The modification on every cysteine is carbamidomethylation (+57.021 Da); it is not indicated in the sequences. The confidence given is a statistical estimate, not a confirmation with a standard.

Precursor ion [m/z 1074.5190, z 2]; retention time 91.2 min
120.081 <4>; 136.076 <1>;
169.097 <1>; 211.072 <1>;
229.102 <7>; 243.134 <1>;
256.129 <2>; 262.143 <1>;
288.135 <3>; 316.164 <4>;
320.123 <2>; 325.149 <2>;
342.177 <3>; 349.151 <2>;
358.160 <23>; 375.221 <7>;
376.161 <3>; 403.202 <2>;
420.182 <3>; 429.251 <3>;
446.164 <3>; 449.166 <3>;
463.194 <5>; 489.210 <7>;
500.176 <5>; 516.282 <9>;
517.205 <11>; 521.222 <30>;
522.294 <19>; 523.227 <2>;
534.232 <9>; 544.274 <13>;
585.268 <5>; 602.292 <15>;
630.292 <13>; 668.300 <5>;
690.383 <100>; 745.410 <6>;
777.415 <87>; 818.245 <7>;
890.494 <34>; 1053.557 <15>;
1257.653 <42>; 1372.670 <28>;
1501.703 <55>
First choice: ASFNNIEDGFYISPAFLDK, 99%
Chemical formula: C100H142N22O31 | Precursor mass error: +1.1 ppm | Share of listed intensity explained: 82% | Backbone bonds with an ion: 12 of 18 | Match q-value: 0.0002 | Precursor neutral mass: 2147.023 Da | Residues whose order the peaks leave open: A1-N4, G9-F10, P14-A15, D18-K19
Matched peaks:
- 120.081: imm F
- 136.076: imm Y
- 169.097: internal-PA
- 243.134: internal-IE
- 256.129: internal-SPA
- 262.143: y2
- 288.135: b3-H2O
- 316.164: internal-PAF
- 320.123: internal-DGF
- 342.177: internal-NNI
- 349.151: internal-SFN
- 358.160: internal-IED
- 375.221: y3
- 376.161: internal-FNN
- 420.182: b4
- 429.251: internal-PAFL
- 449.166: internal-EDGF
- 463.194: internal-SFNN
- 517.205: b5-NH3
- 522.294: y4
- 534.232: b5
- 544.274: internal-PAFLD
- 630.292: b6-NH3
- 690.383: y6
- 777.415: y7
- 890.494: y8
- 1053.557: y9
- 1257.653: y11
- 1372.670: y12
- 1501.703: y13

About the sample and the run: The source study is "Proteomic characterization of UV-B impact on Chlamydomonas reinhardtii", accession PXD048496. Organism(s): Chlamydomonas reinhardtii. Cells disrupted with glass beads; membrane-enriched pellet solubilized in SDS/Laemmli, stacked in NuPAGE gel, in-gel trypsin digestion; nanoLC-MS/MS on a C18 column with 120-min gradient, Q Exactive HF, label-free. Experimental condition: material: cells, membrane-enriched pellet; treatment: UV-B; time: 16 h; medium: High Salt Medium. The sample was digested using trypsin. The instrument was Q Exactive HF.